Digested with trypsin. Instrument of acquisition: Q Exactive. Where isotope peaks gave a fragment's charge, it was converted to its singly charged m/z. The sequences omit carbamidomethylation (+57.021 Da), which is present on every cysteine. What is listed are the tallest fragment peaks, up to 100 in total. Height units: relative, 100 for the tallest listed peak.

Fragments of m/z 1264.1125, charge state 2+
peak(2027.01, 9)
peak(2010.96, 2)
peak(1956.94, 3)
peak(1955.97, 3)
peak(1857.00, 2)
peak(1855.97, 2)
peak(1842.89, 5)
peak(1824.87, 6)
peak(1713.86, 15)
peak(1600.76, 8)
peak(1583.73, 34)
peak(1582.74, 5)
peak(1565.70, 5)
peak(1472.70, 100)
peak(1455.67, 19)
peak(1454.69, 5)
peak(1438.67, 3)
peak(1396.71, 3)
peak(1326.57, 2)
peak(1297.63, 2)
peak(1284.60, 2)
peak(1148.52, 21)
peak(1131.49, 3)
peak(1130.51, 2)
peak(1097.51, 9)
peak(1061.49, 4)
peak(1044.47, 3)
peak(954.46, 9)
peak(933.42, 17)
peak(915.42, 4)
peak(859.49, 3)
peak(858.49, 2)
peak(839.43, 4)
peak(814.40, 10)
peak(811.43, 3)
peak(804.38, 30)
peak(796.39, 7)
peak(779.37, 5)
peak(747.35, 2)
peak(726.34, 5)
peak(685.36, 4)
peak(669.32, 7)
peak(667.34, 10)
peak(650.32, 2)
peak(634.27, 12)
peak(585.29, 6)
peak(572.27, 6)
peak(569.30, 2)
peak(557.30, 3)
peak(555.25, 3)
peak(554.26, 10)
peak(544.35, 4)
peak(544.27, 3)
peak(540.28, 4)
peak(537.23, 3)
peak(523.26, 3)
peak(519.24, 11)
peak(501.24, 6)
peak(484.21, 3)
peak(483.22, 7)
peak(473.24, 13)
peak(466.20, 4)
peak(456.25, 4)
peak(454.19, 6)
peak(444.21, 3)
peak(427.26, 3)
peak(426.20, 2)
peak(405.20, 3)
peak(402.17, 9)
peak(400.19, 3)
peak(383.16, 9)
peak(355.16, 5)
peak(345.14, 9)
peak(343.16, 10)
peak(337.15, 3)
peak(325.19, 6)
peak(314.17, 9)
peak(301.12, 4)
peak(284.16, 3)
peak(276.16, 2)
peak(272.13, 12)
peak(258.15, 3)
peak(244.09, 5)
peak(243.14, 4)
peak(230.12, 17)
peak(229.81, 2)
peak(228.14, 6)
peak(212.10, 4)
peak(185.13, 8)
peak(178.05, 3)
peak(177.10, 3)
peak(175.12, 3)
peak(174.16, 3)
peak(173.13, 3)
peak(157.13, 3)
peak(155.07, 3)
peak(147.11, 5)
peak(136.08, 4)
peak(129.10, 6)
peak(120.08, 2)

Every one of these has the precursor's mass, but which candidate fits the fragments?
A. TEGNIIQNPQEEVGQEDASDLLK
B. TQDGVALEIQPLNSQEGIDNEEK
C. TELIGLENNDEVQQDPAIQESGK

B = TQDGVALEIQPLNSQEGIDNEEK.

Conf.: 99%
Peak labels: 1472.70: y13, 1583.73: y14-NH3, 804.38: y7, 1148.52: y10, 1455.67: y13-NH3, 933.42: y8, 230.12: b2, 473.24: a5, 634.27: y5, 272.13: internal DGV, 519.24: y4, 667.34: b7-H2O, 554.26: b6-H2O, 343.16: internal IDN, 814.40: b8, 345.14: b3, 402.17: b4, 2027.01: y18, 314.17: internal ALE, 1600.76: y14, 185.13: internal AL, 796.39: b8-H2O, 483.22: b5-H2O, 669.32: internal PLNSQE, 572.27: b6, 1824.87: y16-H2O, 501.24: b5, 129.10: y1-H2O, 325.19: internal PLN, 228.14: internal LN, 1842.89: y16, 1582.74: y14-H2O, 244.09: internal QD, 1454.69: y13-H2O, 147.11: y1, 301.12: internal QDG, 243.14: internal LE, 1061.49: y9, 915.42: y8-H2O, 540.28: internal PLNSQ, 212.10: b2-H2O, 685.36: b7, 157.13: internal AL-CO, 400.19: internal QDGV, 258.15: y2-H2O, 484.21: b5-NH3, 555.25: b6-NH3, 1131.49: y10-NH3, 544.27: a6, 1955.97: y17, 427.26: internal ALEI, 405.20: y3, 276.16: y2, 1130.51: y10-H2O, 747.35: y6